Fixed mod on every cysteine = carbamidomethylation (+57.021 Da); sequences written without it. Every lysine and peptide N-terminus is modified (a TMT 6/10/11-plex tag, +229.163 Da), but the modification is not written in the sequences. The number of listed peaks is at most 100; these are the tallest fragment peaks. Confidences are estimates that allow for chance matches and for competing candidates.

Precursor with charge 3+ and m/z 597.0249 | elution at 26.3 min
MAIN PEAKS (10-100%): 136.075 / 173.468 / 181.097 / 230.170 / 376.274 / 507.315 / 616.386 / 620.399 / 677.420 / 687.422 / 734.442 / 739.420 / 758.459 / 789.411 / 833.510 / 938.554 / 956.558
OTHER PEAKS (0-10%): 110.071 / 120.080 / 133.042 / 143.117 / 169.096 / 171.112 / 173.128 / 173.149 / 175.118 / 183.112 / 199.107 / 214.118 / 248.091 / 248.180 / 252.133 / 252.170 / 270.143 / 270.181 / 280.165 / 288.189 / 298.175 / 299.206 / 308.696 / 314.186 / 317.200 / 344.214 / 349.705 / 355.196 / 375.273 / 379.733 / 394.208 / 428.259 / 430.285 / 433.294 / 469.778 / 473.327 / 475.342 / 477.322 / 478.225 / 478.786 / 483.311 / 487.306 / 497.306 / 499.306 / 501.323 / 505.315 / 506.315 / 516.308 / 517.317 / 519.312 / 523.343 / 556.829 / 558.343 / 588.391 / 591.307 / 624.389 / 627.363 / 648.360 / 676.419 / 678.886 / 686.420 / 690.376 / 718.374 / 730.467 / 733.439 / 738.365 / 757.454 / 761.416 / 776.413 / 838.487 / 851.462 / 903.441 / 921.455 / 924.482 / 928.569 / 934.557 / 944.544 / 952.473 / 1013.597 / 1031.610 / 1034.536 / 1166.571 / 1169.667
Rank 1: SISVAAPTVGGLMK
Confidence: 99%
Formula: C74[13C]8H143N17[15N]2O22S
Monoisotopic mass: 1788.0585 Da
Mass error: -3.1 ppm
Intensity explained: 66%
From protein: DNA polymerase (CTHT_0028750, G0S7T5)
Organism: Chaetomium thermophilum
Order taken from the database: none
Peak annotations:
m/z 376.27: y1
m/z 507.32: y2
m/z 620.40: y3
m/z 677.42: y4
m/z 734.44: y5
m/z 833.51: y6
m/z 934.56: y7
m/z 1031.61: y8
m/z 516.31: y8 2+
m/z 317.20: b1
m/z 430.29: b2
m/z 517.32: b3
m/z 616.39: b4
m/z 687.42: b5
m/z 758.46: b6
m/z 956.56: b8
m/z 1169.67: b11
m/z 1013.60: y8-H2O
m/z 499.31: b3-H2O
m/z 938.55: b8-H2O
m/z 588.39: a4
m/z 730.47: a6
m/z 928.57: a8
m/z 143.12: int. VA-CO
m/z 169.10: int. AP
m/z 171.11: int. VA
m/z 181.10: int. PT-H2O
m/z 199.11: int. PT
m/z 214.12: int. VGG
m/z 252.13: int. APT-H2O
m/z 270.14: int. APT
m/z 280.17: int. PTV-H2O
m/z 298.18: int. PTV
m/z 355.20: int. PTVG
m/z 230.17: tag ion

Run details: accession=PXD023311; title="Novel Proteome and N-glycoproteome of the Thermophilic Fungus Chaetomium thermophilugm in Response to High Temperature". Source species: Thermochaetoides thermophila. Conditions of this sample: strain: CGMCC 3.17990; material: mycelium; medium: CCM medium; time: 3 days growth; temperature: 30, 50 and 55 °C mixed in one TMT set; fraction: 8. The sample was digested using trypsin. Fragmentation: HCD; instrument: Q Exactive Plus.